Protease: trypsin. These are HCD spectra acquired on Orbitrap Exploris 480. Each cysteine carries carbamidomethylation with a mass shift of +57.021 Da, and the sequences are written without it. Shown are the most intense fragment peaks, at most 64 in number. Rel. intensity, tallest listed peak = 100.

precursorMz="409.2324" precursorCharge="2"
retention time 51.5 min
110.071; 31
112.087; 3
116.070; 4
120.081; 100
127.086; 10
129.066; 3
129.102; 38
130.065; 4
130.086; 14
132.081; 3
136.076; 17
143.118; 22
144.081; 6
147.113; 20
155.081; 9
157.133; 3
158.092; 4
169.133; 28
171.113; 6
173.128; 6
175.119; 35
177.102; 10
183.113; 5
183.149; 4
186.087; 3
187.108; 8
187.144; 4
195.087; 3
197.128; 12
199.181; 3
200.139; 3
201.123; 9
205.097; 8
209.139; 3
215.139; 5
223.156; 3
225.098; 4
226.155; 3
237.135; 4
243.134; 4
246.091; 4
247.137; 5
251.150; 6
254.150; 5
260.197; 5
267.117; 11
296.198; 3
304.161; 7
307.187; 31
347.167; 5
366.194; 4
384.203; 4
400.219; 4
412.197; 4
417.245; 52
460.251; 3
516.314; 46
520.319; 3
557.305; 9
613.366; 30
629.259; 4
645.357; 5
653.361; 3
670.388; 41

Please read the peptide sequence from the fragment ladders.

The precursor, m/z 409.2324 with charge state 2+, has neutral mass 816.450 Da.

y ladder, starting at 19.018 for water plus a proton, read from the C-terminus:
y1 175.119: +156.101 = R
y2 304.161: +129.042 = E
y3 417.245: +113.084 = L/I
y4 516.314: +99.069 = V
y5 613.366: +97.052 = P
y6 670.388: +57.022 = G
Step from the final y ion to the whole peptide (MH+): 147.07 = F

Result: FGPVIER, 816.449 Da (calculated). These steps cannot tell L from I.

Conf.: high
Assignments: 120.081 (Imm-F); 417.245 (y3); 516.314 (y4); 670.388 (y6); 175.119 (y1); 307.187 (y5^2+); 613.366 (y5); 169.133 (int. PV-CO); 197.128 (int. PV); 177.102 (a2); 127.086 (int. GP-CO); 155.081 (int. GP); 205.097 (b2); 304.161 (y2); 215.139 (int. IE-CO); 254.150 (int. GPV); 158.092 (y1-NH3); 243.134 (int. IE); 112.087 (Imm-R-NH3); 653.361 (y6-NH3)